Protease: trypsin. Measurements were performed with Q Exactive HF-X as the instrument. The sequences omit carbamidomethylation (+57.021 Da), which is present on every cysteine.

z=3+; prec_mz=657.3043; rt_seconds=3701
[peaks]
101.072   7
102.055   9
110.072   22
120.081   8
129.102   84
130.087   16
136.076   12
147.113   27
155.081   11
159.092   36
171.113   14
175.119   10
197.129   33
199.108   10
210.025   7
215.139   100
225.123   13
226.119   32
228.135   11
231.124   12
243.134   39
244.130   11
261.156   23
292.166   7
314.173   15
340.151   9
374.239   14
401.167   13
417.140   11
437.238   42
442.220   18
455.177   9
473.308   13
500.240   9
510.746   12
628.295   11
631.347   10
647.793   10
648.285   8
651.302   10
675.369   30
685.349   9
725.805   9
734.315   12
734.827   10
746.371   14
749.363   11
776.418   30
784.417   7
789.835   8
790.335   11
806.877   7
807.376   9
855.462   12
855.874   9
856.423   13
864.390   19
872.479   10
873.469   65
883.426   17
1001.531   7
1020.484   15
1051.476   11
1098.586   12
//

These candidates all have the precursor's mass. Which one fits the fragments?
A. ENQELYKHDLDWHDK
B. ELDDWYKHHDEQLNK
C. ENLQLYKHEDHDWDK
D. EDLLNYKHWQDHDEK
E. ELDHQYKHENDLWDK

B

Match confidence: very strong
Peak annotations: {"101.072": "Imm-Q", "102.055": "a1", "110.072": "Imm-H", "129.102": "y1-H2O", "130.087": "y1-NH3", "136.076": "Imm-Y", "147.113": "y1", "159.092": "Imm-W", "215.139": "a2", "225.123": "b2-H2O", "228.135": "internal-LN", "243.134": "b2", "244.130": "y2-NH3", "261.156": "y2", "292.166": "internal-YK", "340.151": "b3-H2O", "374.239": "y3", "417.140": "internal-DDW", "442.220": "y7 2+", "455.177": "b4-H2O", "510.746": "y8 2+", "631.347": "y5", "651.302": "p-H2O 3+", "725.805": "b11-H2O 2+", "746.371": "y6", "749.363": "y11 2+", "789.835": "b12-H2O 2+", "790.335": "b12-NH3 2+", "806.877": "y12 2+", "807.376": "y12 2+ isotope", "855.874": "y13-NH3 2+", "864.390": "y13 2+", "883.426": "y7", "1020.484": "y8"}